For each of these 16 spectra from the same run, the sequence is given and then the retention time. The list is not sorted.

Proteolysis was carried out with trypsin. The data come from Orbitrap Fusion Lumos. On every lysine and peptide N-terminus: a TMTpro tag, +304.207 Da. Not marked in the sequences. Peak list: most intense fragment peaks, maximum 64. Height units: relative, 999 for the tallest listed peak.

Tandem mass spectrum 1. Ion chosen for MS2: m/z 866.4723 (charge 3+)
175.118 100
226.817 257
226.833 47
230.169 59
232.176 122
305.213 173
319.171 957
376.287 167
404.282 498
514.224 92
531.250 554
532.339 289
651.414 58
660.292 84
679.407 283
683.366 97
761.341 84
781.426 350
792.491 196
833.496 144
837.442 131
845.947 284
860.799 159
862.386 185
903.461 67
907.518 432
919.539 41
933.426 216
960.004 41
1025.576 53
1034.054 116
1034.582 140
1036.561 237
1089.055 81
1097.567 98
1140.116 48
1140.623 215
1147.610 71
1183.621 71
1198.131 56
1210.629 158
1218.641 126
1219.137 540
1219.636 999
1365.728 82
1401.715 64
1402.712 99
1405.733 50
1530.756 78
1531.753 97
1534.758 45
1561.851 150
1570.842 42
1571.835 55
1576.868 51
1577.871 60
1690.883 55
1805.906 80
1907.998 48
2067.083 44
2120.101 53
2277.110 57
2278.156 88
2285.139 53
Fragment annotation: 319.171 [y3] | 531.250 [y5] | 404.282 [b1] | 907.518 [b5] | 781.426 [y12^2] | 532.339 [b2] | 845.947 [y13^2] | 679.407 [b3] | 1036.561 [b6] | 933.426 [y9] | 792.491 [b4] | 862.386 [y8] | 305.213 [intact tag] | 376.287 [a1] | 860.799 [p-NH3^3] | 1561.851 [y12] | 837.442 [y13-NH3^2] | 175.118 [y1] | 1097.567 [y17^2] | 683.366 [y10^2] | 514.224 [y5-NH3] | 761.341 [y7] | 660.292 [y6] | 1365.728 [y10] | 1089.055 [y17-NH3^2] | 1805.906 [y14] | 903.461 [y14^2] | 651.414 [a3] | 1690.883 [y13] | 1025.576 [b13-NH3^2] | 1140.116 [b15^2] | 960.004 [y15^2]
Top hit: VQFIDEPVKATTEPDGSR, confident
Eluted at 66.0 min

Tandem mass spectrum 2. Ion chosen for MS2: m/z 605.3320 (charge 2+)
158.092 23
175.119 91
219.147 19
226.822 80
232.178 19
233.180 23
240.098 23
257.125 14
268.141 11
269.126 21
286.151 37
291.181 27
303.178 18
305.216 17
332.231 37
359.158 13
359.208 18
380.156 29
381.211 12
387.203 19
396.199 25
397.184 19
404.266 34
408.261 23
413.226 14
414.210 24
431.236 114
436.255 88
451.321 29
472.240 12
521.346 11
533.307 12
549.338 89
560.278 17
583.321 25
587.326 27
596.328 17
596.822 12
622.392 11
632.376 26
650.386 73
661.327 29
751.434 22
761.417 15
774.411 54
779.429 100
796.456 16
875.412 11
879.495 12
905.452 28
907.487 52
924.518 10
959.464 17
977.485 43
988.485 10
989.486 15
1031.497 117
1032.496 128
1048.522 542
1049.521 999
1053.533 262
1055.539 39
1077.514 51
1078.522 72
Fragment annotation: 431.236 [y3] | 779.429 [b4] | 175.119 [y1] | 549.338 [b2] | 436.255 [b1] | 650.386 [b3] | 774.411 [y6] | 907.487 [b5] | 286.151 [y2-NH3] | 661.327 [y5] | 632.376 [b3-H2O] | 414.210 [y3-NH3] | 158.092 [y1-NH3] | 408.261 [a1] | 751.434 [a4] | 303.178 [y2] | 305.216 [intact tag] | 596.328 [p-H2O^2] | 560.278 [y4] | 761.417 [b4-H2O] | 413.226 [y3-H2O] | 359.158 [internal-TEQ] | 472.240 [internal-LTEQ] | 879.495 [a5] | 596.822 [p-NH3^2] | 622.392 [a3] | 521.346 [a2]
Top hit: MLTEQQR, confident
Eluted at 42.0 min

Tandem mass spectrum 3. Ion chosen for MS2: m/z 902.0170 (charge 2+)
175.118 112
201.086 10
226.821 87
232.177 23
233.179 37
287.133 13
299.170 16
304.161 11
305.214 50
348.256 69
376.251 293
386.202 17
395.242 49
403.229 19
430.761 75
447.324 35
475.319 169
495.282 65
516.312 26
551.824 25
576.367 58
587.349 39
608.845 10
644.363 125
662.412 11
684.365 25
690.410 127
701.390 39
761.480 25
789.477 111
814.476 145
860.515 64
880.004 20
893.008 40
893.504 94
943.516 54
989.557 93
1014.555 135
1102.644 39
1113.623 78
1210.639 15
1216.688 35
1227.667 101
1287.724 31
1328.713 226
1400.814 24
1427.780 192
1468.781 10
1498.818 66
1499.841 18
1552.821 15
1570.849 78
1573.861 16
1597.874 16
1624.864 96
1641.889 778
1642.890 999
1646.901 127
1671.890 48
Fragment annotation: 376.251 [b1] | 1328.713 [y12] | 1427.780 [y13] | 475.319 [b2] | 814.476 [y7] | 1014.555 [y9] | 690.410 [b4] | 175.118 [y1] | 789.477 [b5] | 1227.667 [y11] | 893.504 [p-NH3^2] | 989.557 [b7] | 1113.623 [y10] | 348.256 [a1] | 860.515 [b6] | 576.367 [b3] | 943.516 [y8] | 305.214 [intact tag] | 893.008 [p-H2O^2] | 587.349 [y5] | 1102.644 [b8] | 701.390 [y6] | 447.324 [a2] | 1216.688 [b9] | 1287.724 [b10] | 516.312 [y4] | 684.365 [y6-NH3] | 761.480 [a5] | 1400.814 [b11] | 403.229 [y3] | 386.202 [y3-NH3] | 299.170 [internal-LNA] | 1210.639 [y11-NH3] | 287.133 [y2-NH3] | 304.161 [y2] | 662.412 [a4] | 201.086 [internal-AE]
Top hit: AVTNVAELNALVER, confident
Eluted at 77.2 min

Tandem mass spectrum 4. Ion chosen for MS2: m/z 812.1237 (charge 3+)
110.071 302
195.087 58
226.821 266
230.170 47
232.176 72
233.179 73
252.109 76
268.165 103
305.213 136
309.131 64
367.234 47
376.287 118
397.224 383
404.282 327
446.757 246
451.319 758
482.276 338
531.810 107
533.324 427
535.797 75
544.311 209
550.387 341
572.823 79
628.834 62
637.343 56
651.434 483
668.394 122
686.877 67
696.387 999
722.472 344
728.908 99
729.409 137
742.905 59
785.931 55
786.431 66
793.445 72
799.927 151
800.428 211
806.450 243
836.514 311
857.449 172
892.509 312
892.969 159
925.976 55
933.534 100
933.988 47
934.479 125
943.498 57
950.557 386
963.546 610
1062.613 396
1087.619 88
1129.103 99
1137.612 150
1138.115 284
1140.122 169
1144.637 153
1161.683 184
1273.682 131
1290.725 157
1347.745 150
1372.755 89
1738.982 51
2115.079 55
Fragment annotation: 696.387 [b3] | 451.319 [y1] | 963.546 [b6] | 651.434 [y3] | 533.324 [b2] | 1062.613 [b7] | 950.557 [y6] | 722.472 [y4] | 550.387 [y2] | 404.282 [b1] | 892.509 [b5] | 836.514 [y5] | 110.071 [Imm-H] | 806.450 [p-NH3^3] | 800.428 [b12^2+i] | 544.311 [y7^2] | 1161.683 [b8] | 1290.725 [b9] | 1144.637 [y8] | 799.927 [b12^2] | 1347.745 [b10] | 305.213 [intact tag] | 1273.682 [y9] | 934.479 [b15-NH3^2] | 668.394 [a3] | 376.287 [a1] | 268.165 [internal-PVA] | 933.534 [y6-NH3] | 1372.755 [y10] | 1087.619 [y7] | 572.823 [y8^2] | 252.109 [internal-HN] | 535.797 [y7-NH3^2] | 793.445 [b4] | 686.877 [y10^2] | 309.131 [internal-GHN] | 628.834 [y9-NH3^2] | 742.905 [b11^2] | 195.087 [internal-GH] | 637.343 [y9^2] | 1738.982 [y14] | 933.988 [b15-H2O^2] | 367.234 [internal-PVAV]
Top hit: VEYPVAVVEGHNNATVK, confident
Eluted at 65.1 min

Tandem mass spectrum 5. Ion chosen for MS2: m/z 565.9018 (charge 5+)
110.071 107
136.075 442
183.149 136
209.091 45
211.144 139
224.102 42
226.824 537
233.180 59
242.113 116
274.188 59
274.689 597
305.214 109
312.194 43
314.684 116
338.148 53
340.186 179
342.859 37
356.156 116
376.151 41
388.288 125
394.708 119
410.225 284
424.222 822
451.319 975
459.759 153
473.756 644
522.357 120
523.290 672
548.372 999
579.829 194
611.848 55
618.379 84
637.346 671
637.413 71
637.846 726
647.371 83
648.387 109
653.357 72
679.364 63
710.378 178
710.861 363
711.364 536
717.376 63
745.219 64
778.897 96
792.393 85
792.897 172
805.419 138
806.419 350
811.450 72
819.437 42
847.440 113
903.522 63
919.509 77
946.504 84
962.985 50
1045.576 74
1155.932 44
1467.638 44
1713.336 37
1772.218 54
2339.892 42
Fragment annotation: 548.372 [y2] | 451.319 [y1] | 424.222 [b5^2] | 637.846 [b9^2+i] | 523.290 [b7^2] | 637.346 [b9^2] | 473.756 [b6^2] | 274.689 [y2^2] | 711.364 [b10^2+i] | 136.075 [Imm-Y] | 710.861 [b10^2] | 579.829 [b8^2] | 340.186 [internal-PLE] | 710.378 [b4] | 211.144 [internal-PL] | 183.149 [internal-PL-CO] | 356.156 [internal-PGSN] | 242.113 [internal-PGS] | 847.440 [b5] | 305.214 [intact tag] | 110.071 [Imm-H] | 792.393 [b11^2] | 946.504 [b6] | 1045.576 [b7] | 653.357 [b3] | 903.522 [y6] | 224.102 [internal-PGS-H2O] | 819.437 [a5] | 376.151 [internal-IDM[Oxidation]]
Top hit: GQYGHVVIDM[Oxidation]YPLEPGSNPK, confident
Eluted at 65.7 min

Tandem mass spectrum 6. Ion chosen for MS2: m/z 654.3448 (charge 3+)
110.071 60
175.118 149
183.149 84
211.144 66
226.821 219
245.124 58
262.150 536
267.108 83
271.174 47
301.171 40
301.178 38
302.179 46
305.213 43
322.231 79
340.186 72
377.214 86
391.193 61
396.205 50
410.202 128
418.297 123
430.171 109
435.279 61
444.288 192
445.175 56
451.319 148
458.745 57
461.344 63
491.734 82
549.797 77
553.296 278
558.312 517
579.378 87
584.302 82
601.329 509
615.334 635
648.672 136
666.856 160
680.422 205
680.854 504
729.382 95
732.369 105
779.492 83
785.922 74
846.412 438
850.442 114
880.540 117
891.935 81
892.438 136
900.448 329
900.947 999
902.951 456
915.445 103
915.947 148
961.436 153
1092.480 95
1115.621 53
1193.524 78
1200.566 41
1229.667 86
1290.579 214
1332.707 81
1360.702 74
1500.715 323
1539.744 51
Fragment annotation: 615.334 [b8^2] | 262.150 [y2] | 558.312 [b7^2] | 601.329 [y5] | 680.854 [b9^2] | 846.412 [y7] | 1500.715 [y13] | 1290.579 [y11] | 961.436 [y8] | 175.118 [y1] | 648.672 [p-NH3^3] | 850.442 [b12^2] | 732.369 [y6] | 729.382 [b10^2] | 1092.480 [y9] | 1229.667 [b8] | 183.149 [internal-PL-CO] | 584.302 [y5-NH3] | 1332.707 [a9] | 1193.524 [y10] | 549.797 [b7-NH3^2] | 785.922 [b11^2] | 1360.702 [b9] | 340.186 [internal-PIE] | 211.144 [internal-PL] | 435.279 [b5^2] | 391.193 [y3] | 245.124 [y2-NH3] | 445.175 [internal-PTMD] | 1115.621 [b7] | 271.174 [b2-NH3^2] | 305.213 [intact tag] | 301.171 [y5^2]
Top hit: RPLPTMDNMPIESR, confident
Eluted at 59.4 min

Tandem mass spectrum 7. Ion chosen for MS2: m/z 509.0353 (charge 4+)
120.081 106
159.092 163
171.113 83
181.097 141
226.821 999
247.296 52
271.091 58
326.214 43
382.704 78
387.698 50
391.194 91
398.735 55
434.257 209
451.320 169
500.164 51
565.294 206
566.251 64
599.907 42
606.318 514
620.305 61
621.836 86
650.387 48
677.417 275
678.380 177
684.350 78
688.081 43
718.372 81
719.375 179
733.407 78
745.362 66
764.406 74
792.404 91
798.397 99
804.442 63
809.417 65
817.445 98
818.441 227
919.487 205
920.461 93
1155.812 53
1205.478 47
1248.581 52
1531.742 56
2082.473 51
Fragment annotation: 677.417 [y3] | 434.257 [b1] | 565.294 [b2] | 678.380 [b3] | 451.320 [y1] | 621.836 [y8^2] | 398.735 [y4-H2O^2] | 650.387 [a3]
Top hit: EMLLDAIEHPEK, confident
Eluted at 79.7 min

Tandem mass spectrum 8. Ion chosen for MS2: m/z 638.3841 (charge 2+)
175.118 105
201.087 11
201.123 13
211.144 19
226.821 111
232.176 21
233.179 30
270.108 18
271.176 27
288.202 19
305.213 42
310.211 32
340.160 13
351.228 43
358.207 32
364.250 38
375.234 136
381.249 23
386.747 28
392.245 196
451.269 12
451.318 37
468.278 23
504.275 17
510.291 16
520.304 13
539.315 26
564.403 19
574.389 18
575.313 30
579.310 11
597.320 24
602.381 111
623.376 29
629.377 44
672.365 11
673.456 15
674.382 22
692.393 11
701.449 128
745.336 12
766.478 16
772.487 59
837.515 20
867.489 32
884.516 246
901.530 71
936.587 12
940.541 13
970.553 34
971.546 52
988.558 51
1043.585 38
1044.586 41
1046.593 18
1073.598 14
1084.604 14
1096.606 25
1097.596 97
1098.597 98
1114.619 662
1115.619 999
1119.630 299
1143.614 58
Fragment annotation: 884.516 [y8] | 392.245 [b1] | 375.234 [y3] | 701.449 [b4] | 602.381 [b3] | 175.118 [y1] | 901.530 [b6] | 772.487 [b5] | 988.558 [b7] | 629.377 [p-H2O^2] | 305.213 [intact tag] | 364.250 [a1] | 970.553 [b7-H2O] | 358.207 [y3-NH3] | 867.489 [y8-NH3] | 310.211 [internal-PLV] | 575.313 [y5] | 271.176 [y2-NH3] | 597.320 [internal-PLVAES] | 381.249 [internal-PLVA] | 674.382 [y6] | 288.202 [y2] | 574.389 [a3] | 504.275 [y4] | 510.291 [internal-PLVAE] | 673.456 [a4]
Top hit: SPLVAESIR, confident
Eluted at 57.4 min

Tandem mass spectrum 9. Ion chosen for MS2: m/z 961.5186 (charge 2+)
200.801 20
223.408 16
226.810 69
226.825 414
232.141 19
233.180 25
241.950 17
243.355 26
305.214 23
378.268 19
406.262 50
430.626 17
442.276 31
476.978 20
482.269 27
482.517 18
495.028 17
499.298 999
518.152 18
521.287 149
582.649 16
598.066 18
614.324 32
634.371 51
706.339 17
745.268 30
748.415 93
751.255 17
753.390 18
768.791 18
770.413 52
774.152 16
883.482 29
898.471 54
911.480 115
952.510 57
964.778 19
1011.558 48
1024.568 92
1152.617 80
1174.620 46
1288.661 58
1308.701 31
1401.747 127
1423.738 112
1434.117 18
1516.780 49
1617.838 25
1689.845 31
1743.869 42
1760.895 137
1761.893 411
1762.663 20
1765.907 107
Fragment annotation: 499.298 [y5] | 521.287 [b2] | 1401.747 [y13] | 911.480 [b5] | 1423.738 [b10] | 748.415 [b4] | 1024.568 [b6] | 1152.617 [b7] | 1288.661 [y12] | 952.510 [p-H2O^2] | 898.471 [y9] | 770.413 [y8] | 634.371 [b3] | 406.262 [b1] | 1516.780 [y14] | 1011.558 [y10] | 1174.620 [y11] | 614.324 [y6] | 1308.701 [b9] | 442.276 [y4] | 883.482 [a5] | 482.269 [y5-NH3] | 305.214 [intact tag] | 232.141 [y2] | 378.268 [a1] | 753.390 [y8-NH3]
Top hit: TDLNYLQGVDGPIGR, confident
Eluted at 72.0 min

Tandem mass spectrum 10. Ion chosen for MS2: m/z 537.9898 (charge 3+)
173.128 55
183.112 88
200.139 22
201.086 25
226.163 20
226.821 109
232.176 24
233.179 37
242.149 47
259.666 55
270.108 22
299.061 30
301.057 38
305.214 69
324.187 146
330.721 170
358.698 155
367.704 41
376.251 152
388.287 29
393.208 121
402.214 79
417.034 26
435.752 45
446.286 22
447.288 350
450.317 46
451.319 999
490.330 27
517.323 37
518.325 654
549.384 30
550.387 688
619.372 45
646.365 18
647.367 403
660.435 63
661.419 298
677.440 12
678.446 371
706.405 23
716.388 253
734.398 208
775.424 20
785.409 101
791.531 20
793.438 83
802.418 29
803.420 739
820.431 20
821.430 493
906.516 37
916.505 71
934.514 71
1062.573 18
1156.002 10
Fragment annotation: 451.319 [y1] | 803.420 [b6-H2O] | 550.387 [y2] | 518.325 [b3] | 821.430 [b6] | 647.367 [b4] | 678.446 [y3] | 447.288 [b2] | 661.419 [y3-NH3] | 716.388 [b5-H2O] | 734.398 [b5] | 376.251 [b1] | 793.438 [a6] | 916.505 [b7-H2O] | 934.514 [b7] | 305.214 [intact tag] | 660.435 [y3-H2O] | 242.149 [internal-IQ] | 619.372 [a4] | 906.516 [a7] | 490.330 [a3] | 201.086 [internal-AE] | 706.405 [a5] | 226.163 [y1^2] | 791.531 [y4] | 1062.573 [b8]
Top hit: AAAESSIQVK, confident
Eluted at 51.2 min

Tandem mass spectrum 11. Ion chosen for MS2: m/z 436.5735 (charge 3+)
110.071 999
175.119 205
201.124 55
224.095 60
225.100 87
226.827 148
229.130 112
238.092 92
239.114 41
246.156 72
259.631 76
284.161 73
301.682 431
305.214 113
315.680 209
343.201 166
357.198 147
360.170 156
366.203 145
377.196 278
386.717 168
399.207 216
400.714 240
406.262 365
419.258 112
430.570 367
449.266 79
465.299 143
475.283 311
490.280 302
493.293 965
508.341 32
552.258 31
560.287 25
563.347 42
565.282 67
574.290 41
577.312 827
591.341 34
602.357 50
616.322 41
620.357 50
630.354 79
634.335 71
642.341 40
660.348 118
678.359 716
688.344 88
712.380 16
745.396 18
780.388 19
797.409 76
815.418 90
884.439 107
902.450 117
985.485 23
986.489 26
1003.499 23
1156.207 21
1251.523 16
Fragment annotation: 110.071 [Imm-H] | 493.293 [b2] | 577.312 [y5] | 678.359 [y6] | 430.570 [p-H2O^3] | 406.262 [b1] | 475.283 [b2-H2O] | 490.280 [y4] | 377.196 [y3] | 400.714 [b5-H2O^2] | 399.207 [y7-H2O^2] | 315.680 [b3^2] | 175.119 [y1] | 360.170 [y3-NH3] | 357.198 [b4-H2O^2] | 366.203 [b4^2] | 465.299 [a2] | 660.348 [y6-H2O] | 902.450 [y8] | 305.214 [intact tag] | 229.130 [y2-NH3] | 884.439 [y8-H2O] | 815.418 [y7] | 630.354 [b3] | 797.409 [y7-H2O] | 246.156 [y2] | 201.124 [internal-SI] | 602.357 [a3] | 239.114 [internal-HT] | 560.287 [y5-NH3]
Top hit: TSHTSIMAR, confident
Eluted at 32.0 min

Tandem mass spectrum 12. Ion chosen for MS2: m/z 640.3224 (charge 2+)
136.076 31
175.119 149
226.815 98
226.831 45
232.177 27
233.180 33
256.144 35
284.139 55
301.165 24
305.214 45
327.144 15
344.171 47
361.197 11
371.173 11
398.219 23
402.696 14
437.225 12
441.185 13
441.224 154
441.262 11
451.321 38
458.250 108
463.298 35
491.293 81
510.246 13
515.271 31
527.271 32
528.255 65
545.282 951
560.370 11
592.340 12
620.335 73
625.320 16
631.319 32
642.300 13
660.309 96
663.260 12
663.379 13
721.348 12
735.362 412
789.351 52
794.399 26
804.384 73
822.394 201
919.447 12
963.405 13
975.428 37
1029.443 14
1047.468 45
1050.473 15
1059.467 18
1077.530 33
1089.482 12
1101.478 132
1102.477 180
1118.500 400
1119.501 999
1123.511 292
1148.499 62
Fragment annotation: 545.282 [y4] | 735.362 [b3] | 822.394 [b4] | 441.224 [y3-NH3] | 175.119 [y1] | 458.250 [y3] | 660.309 [y5] | 491.293 [b1] | 620.335 [b2] | 804.384 [b4-H2O] | 528.255 [y4-NH3] | 284.139 [internal-PW] | 789.351 [y6] | 344.171 [y2-NH3] | 305.214 [intact tag] | 256.144 [internal-PW-CO] | 463.298 [a1] | 527.271 [y4-H2O] | 631.319 [p-H2O^2] | 794.399 [a4] | 642.300 [y5-H2O] | 592.340 [a2] | 919.447 [b5] | 361.197 [y2] | 371.173 [internal-SPW]
Top hit: WEDSPWR, confident
Eluted at 65.0 min

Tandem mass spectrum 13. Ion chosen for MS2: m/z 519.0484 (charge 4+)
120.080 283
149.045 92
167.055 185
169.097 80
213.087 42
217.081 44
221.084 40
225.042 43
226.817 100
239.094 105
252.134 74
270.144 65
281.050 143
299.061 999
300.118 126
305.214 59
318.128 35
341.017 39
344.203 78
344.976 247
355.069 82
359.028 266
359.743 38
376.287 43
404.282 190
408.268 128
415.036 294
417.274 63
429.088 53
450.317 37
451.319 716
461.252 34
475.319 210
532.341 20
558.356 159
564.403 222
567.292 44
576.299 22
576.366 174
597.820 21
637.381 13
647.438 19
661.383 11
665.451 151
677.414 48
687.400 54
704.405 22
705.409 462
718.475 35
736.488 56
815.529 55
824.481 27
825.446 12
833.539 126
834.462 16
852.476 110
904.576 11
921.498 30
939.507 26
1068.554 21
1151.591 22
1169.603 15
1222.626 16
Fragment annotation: 451.319 [y1] | 705.409 [b4] | 120.080 [Imm-F] | 564.403 [y2] | 475.319 [b2] | 404.282 [b1] | 576.366 [b3] | 558.356 [b3-H2O] | 665.451 [y3] | 408.268 [y5-H2O^2] | 833.539 [y5] | 300.118 [internal-SET-H2O] | 852.476 [b5] | 169.097 [internal-AP] | 252.134 [internal-TAP-H2O] | 270.144 [internal-TAP] | 417.274 [y5^2] | 305.214 [intact tag] | 736.488 [y4] | 815.529 [y5-H2O] | 687.400 [b4-H2O] | 677.414 [a4] | 217.081 [internal-SE] | 376.287 [a1] | 359.743 [y4-H2O^2] | 718.475 [y4-H2O] | 318.128 [internal-SET] | 921.498 [b6-H2O] | 824.481 [a5] | 939.507 [b6] | 1151.591 [b8-H2O] | 1068.554 [b7] | 647.438 [y3-H2O] | 834.462 [b5-H2O] | 1222.626 [b9-H2O] | 1169.603 [b8] | 904.576 [y6]
Top hit: VATEFSETAPATLK, confident
Eluted at 70.2 min

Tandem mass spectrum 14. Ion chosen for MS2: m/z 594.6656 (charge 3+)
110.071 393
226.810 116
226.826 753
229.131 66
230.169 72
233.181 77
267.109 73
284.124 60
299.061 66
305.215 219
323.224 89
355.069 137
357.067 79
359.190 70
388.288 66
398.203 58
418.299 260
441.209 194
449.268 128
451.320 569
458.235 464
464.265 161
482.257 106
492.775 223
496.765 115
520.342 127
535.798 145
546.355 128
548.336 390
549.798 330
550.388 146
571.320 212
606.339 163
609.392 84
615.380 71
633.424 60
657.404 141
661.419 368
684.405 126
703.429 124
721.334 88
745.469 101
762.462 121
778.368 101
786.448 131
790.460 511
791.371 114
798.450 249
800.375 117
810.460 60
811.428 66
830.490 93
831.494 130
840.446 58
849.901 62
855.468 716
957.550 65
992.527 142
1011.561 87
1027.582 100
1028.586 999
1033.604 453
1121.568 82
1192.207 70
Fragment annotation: 855.468 [y8] | 790.460 [b5] | 458.235 [y4] | 110.071 [Imm-H] | 548.336 [b3] | 661.419 [b4] | 549.798 [b8^2] | 798.450 [y7] | 492.775 [b7^2] | 305.215 [intact tag] | 571.320 [y5] | 441.209 [y4-NH3] | 606.339 [b9^2] | 464.265 [b6^2] | 992.527 [y9] | 449.268 [b2] | 520.342 [a3] | 684.405 [y6] | 496.765 [y9^2] | 1121.568 [y10] | 267.109 [internal-EH] | 633.424 [a4] | 284.124 [internal-PGE]
Top hit: SGVLEHGNILPGER, confident
Eluted at 56.3 min

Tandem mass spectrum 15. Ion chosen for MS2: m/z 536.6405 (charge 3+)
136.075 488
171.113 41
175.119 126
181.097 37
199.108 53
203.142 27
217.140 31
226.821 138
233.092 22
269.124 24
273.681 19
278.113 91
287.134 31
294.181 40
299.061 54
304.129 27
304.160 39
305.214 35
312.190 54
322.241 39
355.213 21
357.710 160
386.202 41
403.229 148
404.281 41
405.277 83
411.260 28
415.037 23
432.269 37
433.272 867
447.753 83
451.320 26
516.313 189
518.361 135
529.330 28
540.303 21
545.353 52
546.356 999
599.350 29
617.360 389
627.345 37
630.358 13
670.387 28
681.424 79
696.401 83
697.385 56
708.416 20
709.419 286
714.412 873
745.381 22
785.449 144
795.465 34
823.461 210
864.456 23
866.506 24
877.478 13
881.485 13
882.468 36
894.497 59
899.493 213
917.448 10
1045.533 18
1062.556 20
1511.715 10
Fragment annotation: 546.356 [b2] | 714.412 [y6] | 433.272 [b1] | 136.075 [Imm-Y] | 617.360 [y5] | 709.419 [b3] | 899.493 [y8] | 823.461 [b4] | 516.313 [y4] | 357.710 [y6^2] | 403.229 [y3] | 785.449 [y7] | 518.361 [a2] | 175.119 [y1] | 278.113 [internal-YN] | 696.401 [y6-H2O] | 405.277 [a1] | 681.424 [a3] | 894.497 [b5] | 697.385 [y6-NH3] | 312.190 [internal-PTI] | 199.108 [internal-PT] | 171.113 [internal-PT-CO] | 386.202 [y3-NH3] | 294.181 [internal-PTI-H2O] | 304.160 [y2] | 181.097 [internal-PT-H2O] | 882.468 [y8-NH3] | 305.214 [intact tag] | 795.465 [a4] | 287.134 [y2-NH3] | 599.350 [y5-H2O] | 529.330 [b2-NH3] | 411.260 [internal-PTIV] | 866.506 [a5] | 540.303 [internal-PTIVE] | 1062.556 [y9] | 1045.533 [y9-NH3] | 881.485 [y8-H2O] | 877.478 [b5-NH3]
Top hit: QLYNAPTIVER, confident
Eluted at 60.4 min

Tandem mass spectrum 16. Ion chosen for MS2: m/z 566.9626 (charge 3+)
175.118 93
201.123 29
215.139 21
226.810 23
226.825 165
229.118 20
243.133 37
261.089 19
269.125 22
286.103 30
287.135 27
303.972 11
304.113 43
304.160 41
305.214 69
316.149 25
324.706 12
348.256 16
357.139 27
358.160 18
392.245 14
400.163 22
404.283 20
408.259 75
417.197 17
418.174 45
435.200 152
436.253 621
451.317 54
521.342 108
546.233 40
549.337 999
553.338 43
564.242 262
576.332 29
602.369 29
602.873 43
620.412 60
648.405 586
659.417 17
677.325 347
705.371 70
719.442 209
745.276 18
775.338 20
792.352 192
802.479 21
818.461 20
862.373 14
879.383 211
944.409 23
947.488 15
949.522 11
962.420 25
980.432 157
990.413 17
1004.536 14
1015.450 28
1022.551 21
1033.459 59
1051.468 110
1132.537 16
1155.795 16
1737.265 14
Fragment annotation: 549.337 [b2] | 436.253 [b1] | 648.405 [b3] | 677.325 [y5] | 564.242 [y4] | 879.383 [y7] | 719.442 [b4] | 792.352 [y6] | 980.432 [y8] | 435.200 [y3] | 1051.468 [y9] | 521.342 [a2] | 175.118 [y1] | 408.259 [a1] | 305.214 [intact tag] | 620.412 [a3] | 1033.459 [y9-H2O] | 418.174 [y3-NH3] | 304.113 [internal-TSD] | 304.160 [y2] | 546.233 [y4-H2O] | 243.133 [internal-LE] | 286.103 [internal-TSD-H2O] | 201.123 [internal-DL-CO] | 287.135 [y2-NH3] | 962.420 [y8-H2O] | 316.149 [internal-SDL] | 215.139 [internal-LE-CO] | 1022.551 [b7] | 802.479 [b5-H2O] | 229.118 [internal-DL] | 261.089 [internal-EM] | 358.160 [internal-DLE] | 417.197 [internal-TSDL] | 1004.536 [b7-H2O]
Top hit: MLVATSDLEMER, confident
Eluted at 72.8 min